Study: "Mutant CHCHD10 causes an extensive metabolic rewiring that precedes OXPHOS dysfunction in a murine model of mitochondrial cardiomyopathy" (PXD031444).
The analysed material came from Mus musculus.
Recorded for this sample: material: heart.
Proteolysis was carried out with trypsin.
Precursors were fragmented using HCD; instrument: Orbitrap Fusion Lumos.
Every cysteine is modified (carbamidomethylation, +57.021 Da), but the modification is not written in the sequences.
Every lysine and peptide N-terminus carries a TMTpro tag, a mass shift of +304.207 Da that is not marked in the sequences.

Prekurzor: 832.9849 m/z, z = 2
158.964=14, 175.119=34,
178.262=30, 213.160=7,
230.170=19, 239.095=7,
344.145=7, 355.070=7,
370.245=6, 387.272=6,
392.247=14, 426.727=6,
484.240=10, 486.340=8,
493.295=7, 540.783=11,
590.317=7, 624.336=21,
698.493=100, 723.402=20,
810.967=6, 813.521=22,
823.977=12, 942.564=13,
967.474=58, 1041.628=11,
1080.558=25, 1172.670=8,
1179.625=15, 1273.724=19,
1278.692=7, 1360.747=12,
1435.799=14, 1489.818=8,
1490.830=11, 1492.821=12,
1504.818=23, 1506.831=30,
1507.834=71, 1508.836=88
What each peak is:
175.119: y1
387.272: y3
486.340: y4
698.493: y6
813.521: y7
942.564: y8
1041.628: y9
1172.670: y10
1273.724: y11
392.247: b1
493.295: b2
624.336: b3
723.402: b4
967.474: b6
1080.558: b7
1179.625: b8
1278.692: b9
370.245: y3-NH3
823.977: prec-H2O++
213.160: int(LV)
344.145: int(VED)
ID: STMVEDLVVLVR - secure, 99%
PTMs: only the fixed ones
Elemental formula: C67[13C]7H130N16[15N]2O22S
Monoisotopic mass: 1663.9503 Da
Matched intensity: 52%
Cleavages seen: 10 of 11
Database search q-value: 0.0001
Organism: Mus musculus
Order not shown by the fragments: L10-V11